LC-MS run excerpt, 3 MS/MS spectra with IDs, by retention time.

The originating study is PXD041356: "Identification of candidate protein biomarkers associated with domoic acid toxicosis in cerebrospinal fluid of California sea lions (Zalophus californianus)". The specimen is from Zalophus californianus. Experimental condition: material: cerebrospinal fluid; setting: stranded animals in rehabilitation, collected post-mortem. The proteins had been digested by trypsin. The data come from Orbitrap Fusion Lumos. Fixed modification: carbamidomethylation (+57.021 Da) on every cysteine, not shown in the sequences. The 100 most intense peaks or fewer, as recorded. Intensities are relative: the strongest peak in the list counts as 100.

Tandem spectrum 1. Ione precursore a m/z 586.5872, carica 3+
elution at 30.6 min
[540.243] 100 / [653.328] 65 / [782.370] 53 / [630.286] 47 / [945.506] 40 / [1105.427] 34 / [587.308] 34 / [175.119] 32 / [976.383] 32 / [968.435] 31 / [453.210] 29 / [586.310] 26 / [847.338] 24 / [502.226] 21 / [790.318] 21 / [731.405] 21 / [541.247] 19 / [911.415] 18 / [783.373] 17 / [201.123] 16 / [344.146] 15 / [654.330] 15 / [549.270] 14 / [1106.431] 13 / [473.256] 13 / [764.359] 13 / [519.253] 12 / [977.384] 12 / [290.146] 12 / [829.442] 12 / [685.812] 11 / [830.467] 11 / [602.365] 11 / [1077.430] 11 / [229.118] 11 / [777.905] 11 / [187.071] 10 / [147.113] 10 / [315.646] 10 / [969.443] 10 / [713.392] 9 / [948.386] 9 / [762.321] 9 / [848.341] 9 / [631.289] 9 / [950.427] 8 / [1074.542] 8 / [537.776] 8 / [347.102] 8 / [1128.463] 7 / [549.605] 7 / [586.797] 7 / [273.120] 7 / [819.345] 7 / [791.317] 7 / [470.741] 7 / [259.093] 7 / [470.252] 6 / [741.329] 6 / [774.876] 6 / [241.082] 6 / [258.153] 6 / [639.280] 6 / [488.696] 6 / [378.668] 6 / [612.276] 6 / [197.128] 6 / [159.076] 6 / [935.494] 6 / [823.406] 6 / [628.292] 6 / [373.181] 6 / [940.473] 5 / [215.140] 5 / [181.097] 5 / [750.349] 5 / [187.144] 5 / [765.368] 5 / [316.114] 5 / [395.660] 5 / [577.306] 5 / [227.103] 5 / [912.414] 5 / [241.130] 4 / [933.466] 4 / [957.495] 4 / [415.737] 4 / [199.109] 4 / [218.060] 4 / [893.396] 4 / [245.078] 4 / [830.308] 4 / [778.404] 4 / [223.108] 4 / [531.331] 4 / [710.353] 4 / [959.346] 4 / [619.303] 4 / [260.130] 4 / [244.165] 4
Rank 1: TRDEQCGEELSYDR
Assignment confidence: high
Mods: only the fixed ones
Mass error: +4.3 ppm
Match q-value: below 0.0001
Protein match: Membrane protein MLC1 isoform X1 (MLC1, A0A6J2D7V4)
Position in protein: 2-15
Order not shown by the fragments: T1-D3
Fragment ions: 159.08 int(GE-28), 175.12 y1, 187.07 int(GE), 201.12 int(LS), 218.06 int(CG), 241.08 int(EE-18), 241.13 b2-17, 245.08 int(DE), 259.09 int(EE), 273.12 y2-17, 290.15 y2, 315.65 b5^2, 316.11 int(GEE), 347.10 int(CGE), 373.18 b3, 395.66 b6^2, 453.21 y3, 488.70 b8^2, 502.23 b4, 540.24 y4, 541.25 y4 M+1, 612.28 b5-18, 630.29 b5, 631.29 b5 M+1, 653.33 y5, 654.33 y5 M+1, 762.32 a6, 764.36 y6-18, 765.37 y6-18 M+1, 782.37 y6, 783.37 y6 M+1, 790.32 b6, 791.32 b6 M+1, 819.35 a7, 830.31 b7-17, 847.34 b7, 848.34 b7 M+1, 893.40 y7-18, 911.42 y7, 912.41 y7 M+1, 948.39 a8, 950.43 y8-18, 959.35 b8-17, 968.44 y8, 969.44 y8 M+1, 976.38 b8, 977.38 b8 M+1, 1077.43 a9, 1105.43 b9, 1106.43 b9 M+1, 1128.46 y9
Apparently also in the isolation window: VEDVEALDRK [z=2] - 147.11 y1, 229.12 b2, 344.15 b3, 602.37 y5, 731.41 y6, 945.51 y8, 1074.54 y9

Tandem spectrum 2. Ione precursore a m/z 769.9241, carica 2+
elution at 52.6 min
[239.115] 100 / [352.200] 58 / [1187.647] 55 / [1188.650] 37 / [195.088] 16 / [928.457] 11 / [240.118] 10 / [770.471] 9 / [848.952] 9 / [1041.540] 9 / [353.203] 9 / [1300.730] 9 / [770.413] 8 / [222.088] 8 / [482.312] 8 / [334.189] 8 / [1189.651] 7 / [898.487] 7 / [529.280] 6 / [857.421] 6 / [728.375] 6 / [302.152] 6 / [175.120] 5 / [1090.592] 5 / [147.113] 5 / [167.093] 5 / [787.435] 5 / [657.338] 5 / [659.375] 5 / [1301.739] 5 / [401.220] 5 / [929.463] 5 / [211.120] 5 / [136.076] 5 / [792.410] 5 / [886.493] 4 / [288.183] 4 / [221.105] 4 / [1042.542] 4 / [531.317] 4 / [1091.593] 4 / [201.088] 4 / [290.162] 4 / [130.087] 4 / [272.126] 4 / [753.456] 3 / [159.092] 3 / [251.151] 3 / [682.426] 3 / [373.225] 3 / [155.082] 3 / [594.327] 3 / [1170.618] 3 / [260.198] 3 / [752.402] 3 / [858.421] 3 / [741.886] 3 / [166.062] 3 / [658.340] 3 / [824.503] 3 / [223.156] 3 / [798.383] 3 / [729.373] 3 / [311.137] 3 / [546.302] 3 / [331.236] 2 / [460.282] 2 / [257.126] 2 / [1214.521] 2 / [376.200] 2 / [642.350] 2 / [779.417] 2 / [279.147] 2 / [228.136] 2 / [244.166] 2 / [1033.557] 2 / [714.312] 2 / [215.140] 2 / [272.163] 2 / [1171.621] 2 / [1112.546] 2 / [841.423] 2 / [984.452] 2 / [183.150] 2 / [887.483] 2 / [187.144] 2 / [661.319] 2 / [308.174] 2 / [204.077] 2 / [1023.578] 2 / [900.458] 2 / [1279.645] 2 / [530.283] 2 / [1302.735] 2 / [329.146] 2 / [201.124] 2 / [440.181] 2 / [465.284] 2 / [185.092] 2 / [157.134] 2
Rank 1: THLPGFVQQAEALK
Assignment confidence: high
Mods: none
Mass error: +5.4 ppm
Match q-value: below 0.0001
Protein match: Peroxiredoxin-5 (PRDX5, A0A6J2BYV9)
Position in protein: 208-221
Order not shown by the fragments: T1-H2, G5-V7
Fragment ions: 130.09 y1-17, 147.11 y1, 155.08 int(PG), 201.09 int(AE), 211.12 a2, 221.11 b2-18, 223.16 int(HL-28), 228.14 int(VQ), 239.12 b2, 240.12 b2 M+1, 251.15 int(HL), 257.13 int(QQ), 260.20 y2, 272.13 int(AEA), 302.15 int(PGF), 311.14 int(QAE-18), 329.15 int(QAE), 331.24 y3, 334.19 b3-18, 352.20 b3, 353.20 b3 M+1, 401.22 int(PGFV), 460.28 y4, 529.28 int(PGFVQ), 530.28 int(PGFVQ) M+1, 531.32 y5, 594.33 y11^2, 642.35 y6-17, 657.34 int(PGFVQQ), 658.34 int(PGFVQQ) M+1, 659.38 y6, 787.44 y7, 1090.59 y10, 1091.59 y10 M+1, 1170.62 y11-17, 1171.62 y11-17 M+1, 1187.65 y11, 1188.65 y11 M+1, 1189.65 y11 M+2, 1279.65 b12, 1300.73 y12, 1301.74 y12 M+1, 1302.74 y12 M+2

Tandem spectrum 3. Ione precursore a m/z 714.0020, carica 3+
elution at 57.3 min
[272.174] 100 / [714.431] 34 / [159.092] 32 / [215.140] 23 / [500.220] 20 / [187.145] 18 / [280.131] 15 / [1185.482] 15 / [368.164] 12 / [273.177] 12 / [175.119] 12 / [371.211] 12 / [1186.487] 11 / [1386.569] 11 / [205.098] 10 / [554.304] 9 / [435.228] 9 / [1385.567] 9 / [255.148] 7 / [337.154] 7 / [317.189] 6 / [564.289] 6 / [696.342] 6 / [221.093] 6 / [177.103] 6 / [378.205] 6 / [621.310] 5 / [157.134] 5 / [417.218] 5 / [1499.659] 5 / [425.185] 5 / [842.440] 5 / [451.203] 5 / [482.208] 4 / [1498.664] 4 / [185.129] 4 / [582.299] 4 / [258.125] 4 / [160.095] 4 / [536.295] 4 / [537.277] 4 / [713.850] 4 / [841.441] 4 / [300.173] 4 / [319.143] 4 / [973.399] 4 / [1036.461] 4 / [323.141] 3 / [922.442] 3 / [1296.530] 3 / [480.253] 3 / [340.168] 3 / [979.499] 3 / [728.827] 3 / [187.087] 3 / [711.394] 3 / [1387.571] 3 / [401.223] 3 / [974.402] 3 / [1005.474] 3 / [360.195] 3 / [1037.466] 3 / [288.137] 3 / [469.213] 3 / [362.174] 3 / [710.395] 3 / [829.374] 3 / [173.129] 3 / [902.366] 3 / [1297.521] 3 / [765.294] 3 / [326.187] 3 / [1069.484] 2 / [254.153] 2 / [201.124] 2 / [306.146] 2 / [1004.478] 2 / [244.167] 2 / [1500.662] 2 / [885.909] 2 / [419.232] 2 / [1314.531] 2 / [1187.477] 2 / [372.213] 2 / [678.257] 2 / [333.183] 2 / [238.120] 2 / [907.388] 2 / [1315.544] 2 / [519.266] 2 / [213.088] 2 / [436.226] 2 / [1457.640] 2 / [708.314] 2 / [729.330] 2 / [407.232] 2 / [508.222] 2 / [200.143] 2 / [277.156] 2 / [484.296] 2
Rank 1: LAWLAEPDAHSHFDYDPR
Assignment confidence: fairly high
Mods: none
Mass error: +1.5 ppm
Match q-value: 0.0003
Protein match: Potassium voltage-gated channel subfamily C member 1 (KCNC1, A0A6J2BRS9)
Position in protein: 34-51
Order not shown by the fragments: L1-A2, A5-E6, P7-H10, S11-D16
Fragment ions: 157.13 a2, 159.09 W immonium, 160.10 W immonium M+1, 175.12 y1, 185.13 b2, 255.15 y2-17, 272.17 y2, 273.18 y2 M+1, 371.21 b3, 372.21 b3 M+1, 484.30 b4, 508.22 int(PDAHS), 708.31 precursor-17^3, 728.83 y12^2, 729.33 y12^2 M+1, 1036.46 y8, 1037.47 y8 M+1